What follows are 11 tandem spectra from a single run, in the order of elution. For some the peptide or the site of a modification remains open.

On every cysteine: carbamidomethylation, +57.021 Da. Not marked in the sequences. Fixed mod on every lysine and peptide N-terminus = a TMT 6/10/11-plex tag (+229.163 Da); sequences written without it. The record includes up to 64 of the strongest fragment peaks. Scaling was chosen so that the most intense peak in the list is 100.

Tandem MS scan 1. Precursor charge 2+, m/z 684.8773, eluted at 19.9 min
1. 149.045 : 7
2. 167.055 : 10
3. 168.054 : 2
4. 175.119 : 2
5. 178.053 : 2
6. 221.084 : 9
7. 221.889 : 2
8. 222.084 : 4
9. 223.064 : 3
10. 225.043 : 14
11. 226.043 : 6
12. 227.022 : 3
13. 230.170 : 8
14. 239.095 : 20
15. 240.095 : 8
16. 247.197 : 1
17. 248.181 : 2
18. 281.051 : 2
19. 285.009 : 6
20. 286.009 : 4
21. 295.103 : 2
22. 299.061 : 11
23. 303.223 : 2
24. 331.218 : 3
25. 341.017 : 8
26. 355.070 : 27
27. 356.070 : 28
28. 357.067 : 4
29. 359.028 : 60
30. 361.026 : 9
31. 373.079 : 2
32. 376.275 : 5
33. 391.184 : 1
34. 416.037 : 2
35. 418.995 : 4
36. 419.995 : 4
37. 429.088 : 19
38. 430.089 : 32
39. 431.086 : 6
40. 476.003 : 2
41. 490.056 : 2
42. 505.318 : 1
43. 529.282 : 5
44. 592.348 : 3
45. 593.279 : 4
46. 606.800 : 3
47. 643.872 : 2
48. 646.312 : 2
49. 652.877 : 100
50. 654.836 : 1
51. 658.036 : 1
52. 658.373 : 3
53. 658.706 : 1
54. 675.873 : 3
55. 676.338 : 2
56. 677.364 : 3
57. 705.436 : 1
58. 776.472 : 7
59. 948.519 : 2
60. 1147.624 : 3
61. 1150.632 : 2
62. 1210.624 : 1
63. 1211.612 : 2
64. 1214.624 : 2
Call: TM(+15.99)DALSEK (highly likely)
Ions assigned:
m/z 652.877: parent-CH4SO²⁺
m/z 230.170: tag ion
m/z 776.472: y5
m/z 376.275: y1
m/z 529.282: b3-CH4SO
m/z 593.279: b3
m/z 592.348: y3
m/z 331.218: b1
m/z 675.873: parent-H2O²⁺
m/z 646.312: b4-H2O
m/z 303.223: a1
m/z 505.318: y2
m/z 705.436: y4

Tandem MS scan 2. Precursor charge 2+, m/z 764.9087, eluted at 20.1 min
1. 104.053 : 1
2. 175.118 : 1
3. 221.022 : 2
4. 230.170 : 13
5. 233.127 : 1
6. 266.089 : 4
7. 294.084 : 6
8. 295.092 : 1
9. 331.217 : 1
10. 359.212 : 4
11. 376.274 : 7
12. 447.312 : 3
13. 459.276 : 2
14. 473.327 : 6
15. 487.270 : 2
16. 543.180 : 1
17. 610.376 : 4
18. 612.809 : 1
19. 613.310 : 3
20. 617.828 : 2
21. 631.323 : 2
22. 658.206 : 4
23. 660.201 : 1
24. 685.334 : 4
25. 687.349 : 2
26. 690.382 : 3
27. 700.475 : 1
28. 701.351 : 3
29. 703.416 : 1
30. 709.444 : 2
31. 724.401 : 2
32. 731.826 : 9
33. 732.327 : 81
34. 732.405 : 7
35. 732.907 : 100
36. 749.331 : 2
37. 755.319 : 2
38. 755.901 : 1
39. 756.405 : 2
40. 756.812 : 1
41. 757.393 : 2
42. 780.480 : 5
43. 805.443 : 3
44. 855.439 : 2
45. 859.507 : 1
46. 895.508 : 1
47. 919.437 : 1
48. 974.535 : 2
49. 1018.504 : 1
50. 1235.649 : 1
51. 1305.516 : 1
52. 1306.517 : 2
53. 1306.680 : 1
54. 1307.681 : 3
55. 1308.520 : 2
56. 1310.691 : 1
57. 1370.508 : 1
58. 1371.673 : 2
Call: EQM(+15.99)DAVYAK (highly likely)
Ions assigned:
m/z 732.907: parent-CH4SO²⁺
m/z 230.170: tag ion
m/z 376.274: y1
m/z 780.480: y5
m/z 685.334: b4-CH4SO
m/z 359.212: b1
m/z 610.376: y3
m/z 447.312: y2
m/z 855.439: b6-CH4SO
m/z 487.270: b2
m/z 749.331: b4
m/z 709.444: y4
m/z 459.276: a2
m/z 756.405: parent-H2O²⁺ M+1
m/z 331.217: a1
m/z 895.508: y6
m/z 919.437: b6
m/z 755.901: parent-H2O²⁺
m/z 1018.504: b7-CH4SO
m/z 104.053: immonium M

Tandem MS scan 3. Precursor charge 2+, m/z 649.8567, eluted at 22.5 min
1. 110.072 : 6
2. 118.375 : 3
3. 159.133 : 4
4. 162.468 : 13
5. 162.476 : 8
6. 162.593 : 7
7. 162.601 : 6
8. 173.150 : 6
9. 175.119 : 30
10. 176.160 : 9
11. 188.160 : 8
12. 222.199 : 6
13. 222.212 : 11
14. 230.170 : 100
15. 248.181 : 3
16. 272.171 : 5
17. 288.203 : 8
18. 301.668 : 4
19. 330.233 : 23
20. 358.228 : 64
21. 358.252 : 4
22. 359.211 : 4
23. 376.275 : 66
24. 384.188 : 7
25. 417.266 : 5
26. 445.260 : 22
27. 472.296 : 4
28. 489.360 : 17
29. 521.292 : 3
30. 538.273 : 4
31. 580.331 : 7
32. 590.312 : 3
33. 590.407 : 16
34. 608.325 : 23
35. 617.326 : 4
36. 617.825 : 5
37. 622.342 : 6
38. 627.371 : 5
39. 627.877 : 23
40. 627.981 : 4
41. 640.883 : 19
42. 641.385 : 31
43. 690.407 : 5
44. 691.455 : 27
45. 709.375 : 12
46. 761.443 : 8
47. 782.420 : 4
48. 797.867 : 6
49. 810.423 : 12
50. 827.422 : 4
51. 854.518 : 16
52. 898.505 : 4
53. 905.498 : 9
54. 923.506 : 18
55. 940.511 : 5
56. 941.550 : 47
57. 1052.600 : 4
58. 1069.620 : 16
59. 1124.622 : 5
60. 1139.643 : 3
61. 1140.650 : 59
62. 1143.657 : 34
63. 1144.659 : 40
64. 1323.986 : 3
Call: ELFAAHPER (highly likely)
Ions assigned:
m/z 230.170: tag ion
m/z 175.119: y1
m/z 761.443: b5
m/z 384.188: y3-NH3
m/z 110.072: immonium H
m/z 690.407: b4
m/z 940.511: y8
m/z 472.296: b2
m/z 359.211: b1
m/z 827.422: y7
m/z 538.273: y4
m/z 898.505: b6
Probably mixed in: QSYTTIK, 2+, precursor 649.89. Ions: y1 376.275, b2 445.260, y2 489.360, y3 590.407, b3 608.325, y4 691.455, b4 709.375, b5 810.423, y5 854.518, b6 923.506, y6 941.550

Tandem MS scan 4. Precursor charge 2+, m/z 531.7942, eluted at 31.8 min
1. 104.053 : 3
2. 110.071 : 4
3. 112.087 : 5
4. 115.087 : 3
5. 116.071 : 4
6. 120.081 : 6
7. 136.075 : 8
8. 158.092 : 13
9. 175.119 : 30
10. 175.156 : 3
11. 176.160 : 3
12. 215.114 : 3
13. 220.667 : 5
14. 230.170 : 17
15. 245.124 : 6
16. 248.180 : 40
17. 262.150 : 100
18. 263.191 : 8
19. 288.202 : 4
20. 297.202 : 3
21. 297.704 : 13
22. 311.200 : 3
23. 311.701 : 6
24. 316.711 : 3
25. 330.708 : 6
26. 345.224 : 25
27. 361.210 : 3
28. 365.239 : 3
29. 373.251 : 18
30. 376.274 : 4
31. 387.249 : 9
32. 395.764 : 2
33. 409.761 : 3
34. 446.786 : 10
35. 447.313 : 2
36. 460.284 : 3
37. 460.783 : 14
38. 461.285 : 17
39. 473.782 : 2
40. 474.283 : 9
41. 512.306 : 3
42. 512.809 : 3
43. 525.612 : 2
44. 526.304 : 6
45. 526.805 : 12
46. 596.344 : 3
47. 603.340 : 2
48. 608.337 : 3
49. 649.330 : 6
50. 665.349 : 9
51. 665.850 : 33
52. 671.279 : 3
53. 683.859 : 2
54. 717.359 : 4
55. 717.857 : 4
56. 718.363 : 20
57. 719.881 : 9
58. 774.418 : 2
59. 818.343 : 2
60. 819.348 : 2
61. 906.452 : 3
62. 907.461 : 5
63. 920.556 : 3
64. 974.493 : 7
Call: MLEDLGR (highly likely)
Ions assigned:
m/z 175.119: y1
m/z 345.224: y3
m/z 718.363: b4
m/z 230.170: tag ion
m/z 158.092: y1-NH3
m/z 112.087: immonium R-NH3
m/z 215.114: y2-NH3
m/z 361.210: b1
m/z 104.053: immonium M
m/z 603.340: b3

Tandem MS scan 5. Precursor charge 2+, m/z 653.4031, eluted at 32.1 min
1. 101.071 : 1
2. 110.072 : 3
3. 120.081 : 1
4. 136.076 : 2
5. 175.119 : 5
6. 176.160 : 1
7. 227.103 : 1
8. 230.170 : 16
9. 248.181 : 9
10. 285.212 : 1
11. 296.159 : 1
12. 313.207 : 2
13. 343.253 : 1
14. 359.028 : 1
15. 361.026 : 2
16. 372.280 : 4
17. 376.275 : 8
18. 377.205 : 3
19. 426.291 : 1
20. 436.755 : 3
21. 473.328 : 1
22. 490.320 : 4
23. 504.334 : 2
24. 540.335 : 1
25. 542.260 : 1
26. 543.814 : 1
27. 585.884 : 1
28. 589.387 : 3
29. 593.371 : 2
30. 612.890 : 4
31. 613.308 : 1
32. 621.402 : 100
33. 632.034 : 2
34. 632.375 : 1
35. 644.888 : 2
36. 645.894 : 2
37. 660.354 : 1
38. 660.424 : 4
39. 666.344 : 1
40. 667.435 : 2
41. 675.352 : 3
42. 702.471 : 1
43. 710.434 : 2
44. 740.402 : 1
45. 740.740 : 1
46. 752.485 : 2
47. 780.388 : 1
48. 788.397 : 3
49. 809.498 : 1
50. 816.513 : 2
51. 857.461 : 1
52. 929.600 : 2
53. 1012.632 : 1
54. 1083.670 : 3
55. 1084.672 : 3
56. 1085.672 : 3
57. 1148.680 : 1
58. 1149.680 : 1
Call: M(+15.99)INLVNK (highly likely)
Ions assigned:
m/z 621.402: parent-CH4SO²⁺
m/z 230.170: tag ion
m/z 376.275: y1
m/z 490.320: y2
m/z 377.205: b1
m/z 589.387: y3
m/z 816.513: y5
m/z 929.600: y6
m/z 644.888: parent-NH3²⁺
m/z 752.485: b5-CH4SO
m/z 540.335: b3-CH4SO
m/z 702.471: y4
m/z 426.291: b2-CH4SO

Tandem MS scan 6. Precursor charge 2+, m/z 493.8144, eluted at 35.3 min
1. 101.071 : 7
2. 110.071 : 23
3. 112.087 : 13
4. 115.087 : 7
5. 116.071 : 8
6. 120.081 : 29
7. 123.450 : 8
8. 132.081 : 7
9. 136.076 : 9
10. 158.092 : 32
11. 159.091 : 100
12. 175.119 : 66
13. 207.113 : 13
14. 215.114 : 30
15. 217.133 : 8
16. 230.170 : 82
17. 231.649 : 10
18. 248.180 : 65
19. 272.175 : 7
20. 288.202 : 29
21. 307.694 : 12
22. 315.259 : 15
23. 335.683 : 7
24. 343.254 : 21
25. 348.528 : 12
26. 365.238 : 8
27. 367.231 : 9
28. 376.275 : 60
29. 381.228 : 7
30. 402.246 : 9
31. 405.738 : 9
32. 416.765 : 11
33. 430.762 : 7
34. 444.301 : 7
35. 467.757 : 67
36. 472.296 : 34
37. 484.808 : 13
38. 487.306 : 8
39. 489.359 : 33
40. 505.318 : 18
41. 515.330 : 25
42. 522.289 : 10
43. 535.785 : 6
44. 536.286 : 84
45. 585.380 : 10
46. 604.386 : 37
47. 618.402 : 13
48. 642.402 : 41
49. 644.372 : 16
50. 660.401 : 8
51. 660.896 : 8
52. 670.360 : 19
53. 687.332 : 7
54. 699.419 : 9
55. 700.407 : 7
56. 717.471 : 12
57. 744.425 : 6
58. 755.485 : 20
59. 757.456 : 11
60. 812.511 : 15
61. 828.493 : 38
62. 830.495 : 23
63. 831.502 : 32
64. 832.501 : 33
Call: LEIGLGR (almost certain)
Ions assigned:
m/z 230.170: tag ion
m/z 175.119: y1
m/z 642.402: b4
m/z 472.296: b2
m/z 158.092: y1-NH3
m/z 215.114: y2-NH3
m/z 515.330: y5
m/z 343.254: b1
m/z 755.485: b5
m/z 644.372: y6
m/z 812.511: b6
m/z 315.259: a1
m/z 112.087: immonium R-NH3
m/z 484.808: parent-H2O²⁺
m/z 585.380: b3
m/z 402.246: y4
m/z 444.301: a2

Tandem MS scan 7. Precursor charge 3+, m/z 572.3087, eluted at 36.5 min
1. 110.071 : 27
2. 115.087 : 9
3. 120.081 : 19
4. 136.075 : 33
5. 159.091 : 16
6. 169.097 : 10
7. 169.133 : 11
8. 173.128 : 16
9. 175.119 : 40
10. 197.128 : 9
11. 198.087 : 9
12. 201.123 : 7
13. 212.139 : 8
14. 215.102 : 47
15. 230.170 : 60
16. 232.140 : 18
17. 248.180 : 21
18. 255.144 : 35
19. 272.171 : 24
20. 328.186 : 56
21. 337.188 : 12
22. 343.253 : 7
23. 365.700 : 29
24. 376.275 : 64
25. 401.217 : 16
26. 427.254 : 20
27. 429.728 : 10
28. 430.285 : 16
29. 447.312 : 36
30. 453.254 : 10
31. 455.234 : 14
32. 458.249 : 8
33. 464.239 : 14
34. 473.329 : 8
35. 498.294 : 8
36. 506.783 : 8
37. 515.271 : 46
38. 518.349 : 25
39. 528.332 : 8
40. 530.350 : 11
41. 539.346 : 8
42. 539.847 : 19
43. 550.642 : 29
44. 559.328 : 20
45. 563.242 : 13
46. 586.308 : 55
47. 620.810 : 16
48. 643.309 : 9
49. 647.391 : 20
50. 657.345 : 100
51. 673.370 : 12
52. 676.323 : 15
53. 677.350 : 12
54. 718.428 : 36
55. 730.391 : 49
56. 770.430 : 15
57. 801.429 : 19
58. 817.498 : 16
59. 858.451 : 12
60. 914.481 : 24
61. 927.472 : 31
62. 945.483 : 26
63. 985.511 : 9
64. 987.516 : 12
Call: SLENGAGSIAAGWPR (almost certain)
Ions assigned:
m/z 657.345: y6
m/z 230.170: tag ion
m/z 586.308: y5
m/z 730.391: b5
m/z 515.271: y4
m/z 175.119: y1
m/z 255.144: y2-NH3
m/z 927.472: b8-H2O
m/z 945.483: b8
m/z 914.481: y9
m/z 272.171: y2
m/z 559.328: b3
m/z 801.429: b6
m/z 159.091: immonium W
m/z 430.285: b2
m/z 770.430: y7
m/z 858.451: b7
m/z 673.370: b4
m/z 985.511: y10
m/z 458.249: y3

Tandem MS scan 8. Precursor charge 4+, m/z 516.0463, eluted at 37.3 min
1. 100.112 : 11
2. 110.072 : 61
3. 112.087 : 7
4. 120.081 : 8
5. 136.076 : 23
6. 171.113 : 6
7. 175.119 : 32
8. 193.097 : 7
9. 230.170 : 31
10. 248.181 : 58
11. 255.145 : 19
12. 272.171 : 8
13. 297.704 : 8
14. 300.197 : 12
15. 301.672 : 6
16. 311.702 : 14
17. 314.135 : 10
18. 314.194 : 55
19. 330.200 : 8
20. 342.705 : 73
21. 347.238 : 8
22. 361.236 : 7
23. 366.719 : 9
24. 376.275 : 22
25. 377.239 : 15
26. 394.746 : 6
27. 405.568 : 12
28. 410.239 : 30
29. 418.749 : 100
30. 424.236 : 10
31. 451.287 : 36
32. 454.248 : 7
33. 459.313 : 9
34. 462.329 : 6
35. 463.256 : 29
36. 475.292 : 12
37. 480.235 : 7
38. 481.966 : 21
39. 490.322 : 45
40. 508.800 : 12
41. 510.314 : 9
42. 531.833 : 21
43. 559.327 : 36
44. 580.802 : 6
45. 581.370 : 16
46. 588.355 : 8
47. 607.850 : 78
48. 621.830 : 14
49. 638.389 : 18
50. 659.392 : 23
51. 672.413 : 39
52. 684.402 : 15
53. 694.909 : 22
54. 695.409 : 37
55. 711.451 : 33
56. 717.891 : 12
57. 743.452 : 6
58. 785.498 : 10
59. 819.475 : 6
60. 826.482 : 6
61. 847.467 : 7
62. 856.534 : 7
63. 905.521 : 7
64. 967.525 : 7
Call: RIEDLEQELQTTK (about even)
Ions assigned:
m/z 230.170: tag ion
m/z 376.275: y1
m/z 621.830: b8²⁺
m/z 459.313: y2-H2O
m/z 112.087: immonium R-NH3
m/z 967.525: b6-H2O

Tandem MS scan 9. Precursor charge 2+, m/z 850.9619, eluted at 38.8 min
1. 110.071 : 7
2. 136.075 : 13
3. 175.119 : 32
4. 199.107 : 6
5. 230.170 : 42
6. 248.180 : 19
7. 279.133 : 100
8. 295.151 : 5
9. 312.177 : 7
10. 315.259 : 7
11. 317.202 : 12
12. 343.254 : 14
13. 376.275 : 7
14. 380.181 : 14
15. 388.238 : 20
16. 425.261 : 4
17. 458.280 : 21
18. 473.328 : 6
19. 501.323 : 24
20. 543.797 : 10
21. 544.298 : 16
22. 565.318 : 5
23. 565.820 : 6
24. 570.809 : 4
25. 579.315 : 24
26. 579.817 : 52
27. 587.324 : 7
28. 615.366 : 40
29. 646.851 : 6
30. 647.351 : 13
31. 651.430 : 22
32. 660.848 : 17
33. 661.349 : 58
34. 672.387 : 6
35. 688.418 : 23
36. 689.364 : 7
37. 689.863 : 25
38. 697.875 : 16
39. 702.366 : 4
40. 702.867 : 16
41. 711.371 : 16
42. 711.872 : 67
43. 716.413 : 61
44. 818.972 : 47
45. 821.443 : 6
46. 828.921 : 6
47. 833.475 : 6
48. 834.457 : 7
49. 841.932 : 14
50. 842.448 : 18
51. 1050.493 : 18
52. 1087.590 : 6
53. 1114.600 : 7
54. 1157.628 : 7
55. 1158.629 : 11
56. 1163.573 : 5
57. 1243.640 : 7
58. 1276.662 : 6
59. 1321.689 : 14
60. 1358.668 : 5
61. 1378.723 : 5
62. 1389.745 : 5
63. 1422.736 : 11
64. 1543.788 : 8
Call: LDEYANDIIIHR (almost certain)
Ions assigned:
m/z 230.170: tag ion
m/z 175.119: y1
m/z 651.430: y5
m/z 458.280: b2
m/z 1050.493: b7
m/z 842.448: parent-NH3²⁺
m/z 343.254: b1
m/z 136.075: immonium Y
m/z 587.324: b3
m/z 110.071: immonium H
m/z 312.177: y2
m/z 1114.600: y9
m/z 1243.640: y10
m/z 315.259: a1
m/z 1276.662: b9
m/z 1358.668: y11
m/z 1389.745: b10
m/z 295.151: y2-NH3
m/z 1163.573: b8
m/z 425.261: y3

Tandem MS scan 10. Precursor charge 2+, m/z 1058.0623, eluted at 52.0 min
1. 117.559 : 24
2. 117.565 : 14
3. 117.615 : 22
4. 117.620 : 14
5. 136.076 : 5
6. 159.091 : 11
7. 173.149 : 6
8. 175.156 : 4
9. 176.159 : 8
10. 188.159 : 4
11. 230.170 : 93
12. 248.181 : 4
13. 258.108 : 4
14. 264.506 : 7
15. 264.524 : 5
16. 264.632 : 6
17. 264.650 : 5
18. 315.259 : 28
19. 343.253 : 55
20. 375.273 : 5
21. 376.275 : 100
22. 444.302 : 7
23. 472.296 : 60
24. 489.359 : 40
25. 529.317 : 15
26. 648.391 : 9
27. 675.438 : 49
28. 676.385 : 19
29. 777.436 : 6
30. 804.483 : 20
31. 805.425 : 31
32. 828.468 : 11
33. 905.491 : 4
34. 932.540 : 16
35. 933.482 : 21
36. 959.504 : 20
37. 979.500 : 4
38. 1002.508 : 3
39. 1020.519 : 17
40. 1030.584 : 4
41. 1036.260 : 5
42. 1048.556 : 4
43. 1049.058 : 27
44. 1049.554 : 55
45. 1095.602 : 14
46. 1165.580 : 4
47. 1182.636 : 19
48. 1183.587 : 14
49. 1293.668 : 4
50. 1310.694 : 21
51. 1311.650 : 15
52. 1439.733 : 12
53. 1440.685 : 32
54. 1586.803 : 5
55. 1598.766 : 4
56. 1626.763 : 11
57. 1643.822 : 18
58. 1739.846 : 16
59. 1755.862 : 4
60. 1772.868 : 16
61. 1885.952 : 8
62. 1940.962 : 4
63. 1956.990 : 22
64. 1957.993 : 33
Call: IEGFEQSYQEWLK (almost certain)
Ions assigned:
m/z 376.275: y1
m/z 230.170: tag ion
m/z 472.296: b2
m/z 1049.554: parent-NH3²⁺
m/z 343.253: b1
m/z 675.438: y3
m/z 489.359: y2
m/z 1440.685: b10
m/z 805.425: b5
m/z 315.259: a1
m/z 1049.058: parent-H2O²⁺
m/z 933.482: b6
m/z 1310.694: y8
m/z 804.483: y4
m/z 1182.636: y7
m/z 676.385: b4
m/z 1643.822: y11
m/z 1020.519: b7
m/z 932.540: y5
m/z 1772.868: y12
m/z 1739.846: b12
m/z 1311.650: b9
m/z 529.317: b3
m/z 1095.602: y6
m/z 1183.587: b8
m/z 1439.733: y9
m/z 1626.763: b11
m/z 159.091: immonium W
m/z 648.391: a4
m/z 444.302: a2
m/z 777.436: a5
m/z 1586.803: y10
m/z 136.076: immonium Y
m/z 905.491: a6
m/z 1165.580: b8-H2O
m/z 1293.668: y8-NH3
m/z 258.108: internal EQ
m/z 1598.766: a11
m/z 1002.508: b7-H2O

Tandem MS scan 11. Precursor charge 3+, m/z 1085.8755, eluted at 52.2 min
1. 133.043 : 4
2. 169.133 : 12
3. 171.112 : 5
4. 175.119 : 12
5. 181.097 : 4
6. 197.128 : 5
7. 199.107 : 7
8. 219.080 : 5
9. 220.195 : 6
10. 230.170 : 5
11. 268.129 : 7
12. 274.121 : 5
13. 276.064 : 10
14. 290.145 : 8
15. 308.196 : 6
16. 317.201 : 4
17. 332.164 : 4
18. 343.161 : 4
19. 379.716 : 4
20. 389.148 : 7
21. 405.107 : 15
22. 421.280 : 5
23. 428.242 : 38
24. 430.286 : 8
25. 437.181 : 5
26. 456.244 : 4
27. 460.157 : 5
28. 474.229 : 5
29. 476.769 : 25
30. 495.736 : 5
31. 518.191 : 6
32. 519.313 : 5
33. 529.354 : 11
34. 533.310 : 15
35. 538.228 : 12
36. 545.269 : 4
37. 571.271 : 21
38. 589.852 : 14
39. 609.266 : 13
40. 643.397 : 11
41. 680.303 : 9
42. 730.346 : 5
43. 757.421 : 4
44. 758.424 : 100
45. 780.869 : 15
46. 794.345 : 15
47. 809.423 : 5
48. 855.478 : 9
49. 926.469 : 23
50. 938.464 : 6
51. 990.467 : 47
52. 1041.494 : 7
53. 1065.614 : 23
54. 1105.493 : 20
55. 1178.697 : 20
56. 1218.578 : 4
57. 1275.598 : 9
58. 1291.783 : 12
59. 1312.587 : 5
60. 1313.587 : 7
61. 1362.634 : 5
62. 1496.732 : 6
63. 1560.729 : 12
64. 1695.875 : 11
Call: SIVNDPPLLLCDEPTSGLDPVNAATM(+15.99)DR (almost certain)
Ions assigned:
m/z 758.424: b5
m/z 990.467: y9
m/z 926.469: y9-CH4SO
m/z 1065.614: b8
m/z 571.271: internal PTSGLD
m/z 1178.697: b9
m/z 1105.493: y10
m/z 405.107: internal CDE
m/z 780.869: y15²⁺
m/z 794.345: y7
m/z 609.266: y5
m/z 175.119: y1
m/z 169.133: internal PV-CO
m/z 538.228: y4
m/z 1560.729: y15
m/z 1291.783: b10
m/z 529.354: b3
m/z 643.397: b4
m/z 1695.875: b13
m/z 276.064: internal CD
m/z 855.478: b6
m/z 1275.598: y12
m/z 680.303: y6
m/z 430.286: b2
m/z 290.145: y2
m/z 1041.494: y10-CH4SO
m/z 199.107: internal PT
m/z 389.148: internal LCD
m/z 518.191: internal LCDE
m/z 1496.732: y15-CH4SO
m/z 308.196: internal PPL
m/z 437.181: y3
m/z 474.229: y4-CH4SO
m/z 730.346: y7-CH4SO
m/z 274.121: internal LC
m/z 197.128: internal PV
m/z 495.736: y9²⁺
m/z 171.112: internal GL
m/z 230.170: tag ion
m/z 421.280: internal PPLL
m/z 1362.634: y13
m/z 133.043: immonium C(cam)
m/z 545.269: y5-CH4SO
m/z 1218.578: y11
m/z 343.161: internal PTSG
m/z 181.097: internal PT-H2O
m/z 456.244: internal PTSGL
m/z 317.201: b1

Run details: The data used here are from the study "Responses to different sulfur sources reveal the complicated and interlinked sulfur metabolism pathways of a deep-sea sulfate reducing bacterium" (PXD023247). Taxonomy: Oceanidesulfovibrio marinus. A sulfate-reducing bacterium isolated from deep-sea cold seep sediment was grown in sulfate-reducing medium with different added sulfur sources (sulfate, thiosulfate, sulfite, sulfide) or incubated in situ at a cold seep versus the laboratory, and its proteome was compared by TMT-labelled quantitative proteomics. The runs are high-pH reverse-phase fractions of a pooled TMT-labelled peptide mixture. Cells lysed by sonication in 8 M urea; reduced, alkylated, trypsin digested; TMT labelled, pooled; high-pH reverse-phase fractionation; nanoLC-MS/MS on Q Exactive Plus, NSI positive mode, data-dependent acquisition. Digestion protease: trypsin. Setup: Q Exactive Plus, HCD.